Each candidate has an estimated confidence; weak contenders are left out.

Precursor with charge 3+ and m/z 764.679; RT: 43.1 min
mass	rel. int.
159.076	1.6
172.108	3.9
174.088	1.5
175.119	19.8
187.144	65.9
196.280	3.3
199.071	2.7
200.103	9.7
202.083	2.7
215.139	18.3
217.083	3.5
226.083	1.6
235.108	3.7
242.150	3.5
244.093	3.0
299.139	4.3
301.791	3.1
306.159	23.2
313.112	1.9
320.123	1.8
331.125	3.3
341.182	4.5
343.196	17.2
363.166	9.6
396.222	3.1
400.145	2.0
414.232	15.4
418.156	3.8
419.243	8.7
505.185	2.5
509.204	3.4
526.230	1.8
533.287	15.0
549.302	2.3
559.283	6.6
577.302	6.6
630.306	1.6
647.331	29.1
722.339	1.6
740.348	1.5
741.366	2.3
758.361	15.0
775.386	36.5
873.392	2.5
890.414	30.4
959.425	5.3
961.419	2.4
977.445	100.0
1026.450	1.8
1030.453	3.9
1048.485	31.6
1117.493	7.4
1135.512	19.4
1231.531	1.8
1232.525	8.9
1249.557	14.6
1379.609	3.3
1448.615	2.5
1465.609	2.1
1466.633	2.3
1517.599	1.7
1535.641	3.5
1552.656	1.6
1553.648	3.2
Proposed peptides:
- TIQAYYSSENSASDQNNLMR (confidence 0.99)
Modifications: none | Chemical formula: C94H146N28O37S | Calculated mass: 2291.0124 Da | Matched intensity: 92% | Bonds covered: 16 of 19 | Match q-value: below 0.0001 | Protein: Sialidase domain-containing protein (SMACR_05858, A0A8S8ZM55) | Residues: 415-434 | Organism: Sordaria macrospora | Observed mass: 2291.015 Da | Order not shown by the fragments: T1-I2, S7-E9
What each peak is: 159.08: SA internal, 172.11: QA-CO internal, 174.09: NS-CO internal, 175.12: y1, 187.14: a2, 199.07: SE-H2O internal, 200.10: QA internal, 202.08: NS internal, 215.14: b2, 217.08: SE internal, 226.08: EN-H2O internal, 235.11: AY internal, 242.15: IQ internal, 244.09: EN internal, 306.16: y2, 313.11: SEN-H2O internal, 331.13: SEN internal, 343.20: b3, 363.17: QAY internal, 396.22: b4-H2O, 414.23: b4, 418.16: SSEN internal, 419.24: y3, 526.23: QAYY internal, 533.29: y4, 549.30: a5, 559.28: b5-H2O, 577.30: b5, 630.31: y5-NH3, 647.33: y5, 758.36: y6-NH3, 775.39: y6, 873.39: y7-NH3, 890.41: y7, 959.43: y8-H2O, 977.45: y8, 1026.45: b9-NH3, 1048.49: y9, 1117.49: y10-H2O, 1135.51: y10, 1231.53: y11-H2O, 1232.53: y11-NH3, 1249.56: y11, 1448.62: y13-NH3, 1535.64: y14-NH3, 1552.66: y14

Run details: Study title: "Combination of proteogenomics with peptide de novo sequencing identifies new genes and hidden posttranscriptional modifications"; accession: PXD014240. Sample from Sordaria macrospora. The protease here was trypsin.